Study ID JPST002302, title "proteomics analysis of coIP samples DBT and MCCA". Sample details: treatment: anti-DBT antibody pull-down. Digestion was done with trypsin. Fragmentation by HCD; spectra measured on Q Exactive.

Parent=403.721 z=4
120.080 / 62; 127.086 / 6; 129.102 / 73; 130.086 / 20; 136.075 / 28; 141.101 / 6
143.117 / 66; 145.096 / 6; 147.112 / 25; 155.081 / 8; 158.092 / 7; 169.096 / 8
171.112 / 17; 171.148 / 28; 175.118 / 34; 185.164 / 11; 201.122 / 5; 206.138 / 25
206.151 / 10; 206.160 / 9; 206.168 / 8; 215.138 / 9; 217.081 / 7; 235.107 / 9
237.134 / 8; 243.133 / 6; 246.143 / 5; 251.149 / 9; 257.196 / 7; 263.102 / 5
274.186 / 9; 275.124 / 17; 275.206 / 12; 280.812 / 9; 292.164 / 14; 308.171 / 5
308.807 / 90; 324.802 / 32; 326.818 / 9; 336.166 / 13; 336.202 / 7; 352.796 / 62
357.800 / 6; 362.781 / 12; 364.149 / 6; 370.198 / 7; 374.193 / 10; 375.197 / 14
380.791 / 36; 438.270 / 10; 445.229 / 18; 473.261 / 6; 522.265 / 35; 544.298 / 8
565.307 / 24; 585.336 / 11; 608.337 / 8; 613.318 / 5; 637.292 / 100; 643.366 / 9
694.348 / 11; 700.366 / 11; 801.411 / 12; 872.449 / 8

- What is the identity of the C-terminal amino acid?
  Lysine [K].

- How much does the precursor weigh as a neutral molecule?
  Using (m/z − 1.00728) × 4, the mass is 1610.855 Da.

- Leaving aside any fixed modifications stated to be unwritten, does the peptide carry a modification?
  Negative.

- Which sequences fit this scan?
  1. VVHHLGPATDFYKK - 0.99

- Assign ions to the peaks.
  120.08 -> immonium F, 129.10 -> y1-H2O, 130.09 -> y1-NH3, 136.08 -> immonium Y, 147.11 -> y1, 171.15 -> a2, 237.13 -> b4(2+), 257.20 -> y2-H2O, 275.21 -> y2, 308.17 -> int HLG, 336.20 -> b3, 364.15 -> int TDF, 374.19 -> int VHH, 438.27 -> y3, 445.23 -> int HHLG, 473.26 -> b4, 585.34 -> y4, 643.37 -> b6, 700.37 -> y5, 801.41 -> y6, 872.45 -> y7

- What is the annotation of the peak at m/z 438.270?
  The m/z 438.270 peak is y3, meaning the last 3 residues (YKK), charge 1+.

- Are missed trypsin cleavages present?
  Uncut after K13; total 1.

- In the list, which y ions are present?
  y1, y2, y3, y4, y5, y6 and y7.